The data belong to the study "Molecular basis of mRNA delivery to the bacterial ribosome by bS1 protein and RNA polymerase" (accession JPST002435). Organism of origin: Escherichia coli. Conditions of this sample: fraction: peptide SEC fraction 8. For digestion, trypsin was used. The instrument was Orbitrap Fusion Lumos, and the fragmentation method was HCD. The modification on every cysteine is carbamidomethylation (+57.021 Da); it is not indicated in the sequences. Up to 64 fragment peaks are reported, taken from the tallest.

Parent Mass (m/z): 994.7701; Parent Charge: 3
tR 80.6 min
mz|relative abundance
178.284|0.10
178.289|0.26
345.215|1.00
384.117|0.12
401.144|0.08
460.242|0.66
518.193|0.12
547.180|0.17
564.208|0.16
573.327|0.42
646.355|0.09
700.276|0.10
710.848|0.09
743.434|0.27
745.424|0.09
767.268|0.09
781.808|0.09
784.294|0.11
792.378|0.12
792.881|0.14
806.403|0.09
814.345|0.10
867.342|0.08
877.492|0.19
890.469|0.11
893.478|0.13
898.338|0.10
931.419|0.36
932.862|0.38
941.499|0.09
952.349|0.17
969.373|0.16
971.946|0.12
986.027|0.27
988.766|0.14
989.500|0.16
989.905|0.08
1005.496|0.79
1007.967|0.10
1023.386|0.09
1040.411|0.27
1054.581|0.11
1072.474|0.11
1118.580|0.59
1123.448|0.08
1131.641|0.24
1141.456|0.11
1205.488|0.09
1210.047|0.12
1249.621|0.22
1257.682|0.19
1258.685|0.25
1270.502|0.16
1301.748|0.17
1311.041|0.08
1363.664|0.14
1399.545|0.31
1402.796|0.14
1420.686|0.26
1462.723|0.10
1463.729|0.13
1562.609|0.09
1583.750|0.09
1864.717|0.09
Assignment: GGDGNYGYNAATEEYGNMIDM[Oxidation]GILDPTK
Confidence: 99%
Lower-ranked matches: none
Formula: C126H188N32O48S2; Mass error: +6.4 ppm; Explained intensity: 65%; Protein match: Chaperonin GroEL (groEL, P0A6F7); Protein positions: 471-498
Assigned peaks:
* 345.22 = y3
* 384.12 = b5-NH3
* 401.14 = b5
* 460.24 = y4
* 547.18 = b6-NH3
* 564.21 = b6
* 573.33 = y5
* 710.85 = y13++
* 743.43 = y7
* 767.27 = b8-NH3
* 784.29 = b8
* 792.38 = y14++
* 792.88 = y14++ isotope
* 890.47 = y8
* 898.34 = b9
* 941.50 = y9-CH4SO
* 952.35 = b10-NH3
* 969.37 = b10
* 971.95 = y17++
* 988.77 = p-H2O+++
* 1005.50 = y9
* 1023.39 = b11-NH3
* 1040.41 = b11
* 1054.58 = y10-CH4SO
* 1118.58 = y10
* 1123.45 = b12-H2O
* 1141.46 = b12
* 1210.05 = y22++
* 1249.62 = y11
* 1270.50 = b13
* 1363.66 = y12
* 1399.55 = b14
* 1420.69 = y13
* 1562.61 = b15
* 1583.75 = y14
* 1864.72 = b18